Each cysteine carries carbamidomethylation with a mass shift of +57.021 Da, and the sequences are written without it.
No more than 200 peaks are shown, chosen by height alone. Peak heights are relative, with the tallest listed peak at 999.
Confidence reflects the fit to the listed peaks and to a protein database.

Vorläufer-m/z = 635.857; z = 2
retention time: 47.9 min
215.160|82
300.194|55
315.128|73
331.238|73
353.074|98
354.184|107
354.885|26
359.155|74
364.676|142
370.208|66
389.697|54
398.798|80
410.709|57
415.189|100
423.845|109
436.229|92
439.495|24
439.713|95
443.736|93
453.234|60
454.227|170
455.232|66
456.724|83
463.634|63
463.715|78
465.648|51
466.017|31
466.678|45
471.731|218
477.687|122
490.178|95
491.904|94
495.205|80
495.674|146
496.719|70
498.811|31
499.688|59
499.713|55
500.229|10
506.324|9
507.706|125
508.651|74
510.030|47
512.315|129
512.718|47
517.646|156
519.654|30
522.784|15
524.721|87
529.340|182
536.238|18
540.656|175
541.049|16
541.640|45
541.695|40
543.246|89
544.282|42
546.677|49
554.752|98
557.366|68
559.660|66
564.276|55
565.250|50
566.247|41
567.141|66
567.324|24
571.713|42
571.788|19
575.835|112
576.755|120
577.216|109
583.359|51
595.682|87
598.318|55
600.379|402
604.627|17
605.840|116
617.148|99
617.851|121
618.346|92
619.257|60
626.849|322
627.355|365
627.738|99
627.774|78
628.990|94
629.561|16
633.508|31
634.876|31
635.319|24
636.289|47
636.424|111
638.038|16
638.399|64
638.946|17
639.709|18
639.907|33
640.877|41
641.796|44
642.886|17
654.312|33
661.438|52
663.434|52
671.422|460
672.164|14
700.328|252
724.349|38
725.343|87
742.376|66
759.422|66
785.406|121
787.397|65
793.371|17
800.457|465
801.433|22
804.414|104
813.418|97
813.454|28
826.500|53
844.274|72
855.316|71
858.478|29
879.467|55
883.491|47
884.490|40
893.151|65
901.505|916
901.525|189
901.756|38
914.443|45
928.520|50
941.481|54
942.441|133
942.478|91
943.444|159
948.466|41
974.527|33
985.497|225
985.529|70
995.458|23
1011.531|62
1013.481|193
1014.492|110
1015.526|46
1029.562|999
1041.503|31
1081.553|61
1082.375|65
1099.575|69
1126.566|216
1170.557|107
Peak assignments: 529.340 y(4)+, 600.379 y(5)+ +A, 671.422 y(6)+ +A, 800.457 y(7)+ +E, 901.505 y(8)+ +T, 1029.562 y(9)+ +Q, 370.208 b(3)+ +QIQ, 742.376 b(7)+, 512.315 y(4)-NH3+, 583.359 y(5)-NH3+, 883.491 y(8)-H2O+, 453.234 b(4)-H2O+, 454.227 b(4)-NH3+, 654.312 b(6)-NH3+, 724.349 b(7)-H2O+, 725.343 b(7)-NH3+, 626.849 parent-H2O++, 627.355 parent-NH3++, 359.155 int. QTE, 455.232 b(4)-NH3+ iso1, 884.490 y(8)-H2O+ iso1
Suggested sequence: QIQTEAAQLLR
Estimated probability: 99%
Mods: none; Monoisotopic mass: 1269.7041 Da; Intensity explained: 35%; Bond coverage: 6 of 10; Protein's organism: Bos taurus; Order taken from the database: Q1-I2, Q8-R11

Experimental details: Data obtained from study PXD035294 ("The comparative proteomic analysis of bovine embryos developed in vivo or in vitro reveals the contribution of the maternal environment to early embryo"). The biological source of the sample is Bos taurus. The study compares the proteome of bovine embryos developed in vivo (recovered from superovulated, inseminated donors) with embryos produced in vitro, to assess the maternal contribution to early development. Pools of 4 grade-1 embryos at five stages (4-6 cell, 8-12 cell, morula, compact morula, blastocyst) were analysed by label-free quantitative nanoLC-MS/MS, with 3-4 pools per origin and stage. Enzyme: trypsin. Instrument of acquisition: timsTOF.